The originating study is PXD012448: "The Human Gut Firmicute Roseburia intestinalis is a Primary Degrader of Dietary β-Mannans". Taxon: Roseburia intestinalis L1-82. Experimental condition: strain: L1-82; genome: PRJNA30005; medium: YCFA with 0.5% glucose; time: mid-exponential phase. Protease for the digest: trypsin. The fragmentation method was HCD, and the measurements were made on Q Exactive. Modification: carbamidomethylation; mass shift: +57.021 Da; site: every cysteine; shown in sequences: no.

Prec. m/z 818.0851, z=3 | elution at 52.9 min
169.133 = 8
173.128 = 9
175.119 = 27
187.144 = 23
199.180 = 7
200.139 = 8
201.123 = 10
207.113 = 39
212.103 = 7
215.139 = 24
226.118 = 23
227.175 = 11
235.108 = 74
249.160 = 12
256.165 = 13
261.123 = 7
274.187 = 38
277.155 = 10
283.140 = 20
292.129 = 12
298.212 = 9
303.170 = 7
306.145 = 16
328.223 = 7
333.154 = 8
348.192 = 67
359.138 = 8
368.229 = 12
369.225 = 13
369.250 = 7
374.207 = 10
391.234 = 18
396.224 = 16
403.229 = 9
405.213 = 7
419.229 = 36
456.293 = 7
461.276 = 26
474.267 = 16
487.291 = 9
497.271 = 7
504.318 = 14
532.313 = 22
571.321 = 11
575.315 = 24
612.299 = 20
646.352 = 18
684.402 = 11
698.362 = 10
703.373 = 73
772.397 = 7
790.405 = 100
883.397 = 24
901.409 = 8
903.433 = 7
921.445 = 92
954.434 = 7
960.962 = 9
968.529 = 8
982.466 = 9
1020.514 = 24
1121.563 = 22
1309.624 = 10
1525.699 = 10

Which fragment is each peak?
175.119  y1
274.187  y2
403.229  y3
474.267  y4
575.315  y5
646.352  y6
703.373  y7
790.405  y8
921.445  y9
1020.514  y10
1121.563  y11
1309.624  y13
1525.699  y15
960.962  y19²⁺
235.108  b2
348.192  b3
461.276  b4
532.313  b5
772.397  y8-H2O
903.433  y9-H2O
207.113  a2
504.318  a5
173.128  int(TV-CO)
187.144  int(LT-CO)
199.180  int(IL-CO)
201.123  int(TV)
215.139  int(LT)
226.118  int(PQ)
227.175  int(IL)
249.160  int(YI-CO)
277.155  int(YI)
283.140  int(PQG)
298.212  int(ILA)
396.224  int(PQGL)
497.271  int(PQGLT)
612.299  int(PQGLTD)

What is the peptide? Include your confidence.
1. AYILAPQGLTDGMTVMSGATAEVR (prob. 99%)